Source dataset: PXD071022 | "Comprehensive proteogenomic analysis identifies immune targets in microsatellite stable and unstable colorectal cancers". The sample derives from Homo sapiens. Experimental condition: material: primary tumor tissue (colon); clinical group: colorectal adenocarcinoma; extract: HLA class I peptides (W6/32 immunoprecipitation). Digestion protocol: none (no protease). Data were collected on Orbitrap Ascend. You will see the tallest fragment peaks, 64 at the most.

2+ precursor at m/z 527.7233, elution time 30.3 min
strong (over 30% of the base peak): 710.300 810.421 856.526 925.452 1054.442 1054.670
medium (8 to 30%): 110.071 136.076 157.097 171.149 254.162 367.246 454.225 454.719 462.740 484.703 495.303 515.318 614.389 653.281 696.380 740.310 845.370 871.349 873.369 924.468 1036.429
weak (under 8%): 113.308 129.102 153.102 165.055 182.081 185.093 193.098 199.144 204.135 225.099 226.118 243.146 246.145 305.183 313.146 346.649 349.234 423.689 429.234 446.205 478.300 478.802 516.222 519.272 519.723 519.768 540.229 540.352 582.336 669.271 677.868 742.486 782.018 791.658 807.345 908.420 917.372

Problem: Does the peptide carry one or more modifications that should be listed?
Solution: Negative.

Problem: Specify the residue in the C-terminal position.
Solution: Tyrosine, i.e. Y.

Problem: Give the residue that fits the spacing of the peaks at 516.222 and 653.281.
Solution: A gap of 137.059 fits histidine (H), residue mass 137.059.

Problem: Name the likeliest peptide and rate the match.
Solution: HSQYHGYY (almost certain)

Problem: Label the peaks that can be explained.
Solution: 182.081 = y1 | 917.372 = y7 | 225.099 = b2 | 516.222 = b4 | 653.281 = b5 | 710.300 = b6 | 873.369 = b7 | 346.649 = b6-H2O 2+ | 845.370 = a7 | 1054.442 = prec | 110.071 = Imm-H | 136.076 = Imm-Y
Looks chimeric with: VVNKVPLTGK, 2+, precursor 527.84. Ions: 199.144 = b2 | 204.135 = y2 | 305.183 = y3 | 515.318 = y5 | 540.352 = b5 | 614.389 = y6 | 742.486 = y7 | 856.526 = y8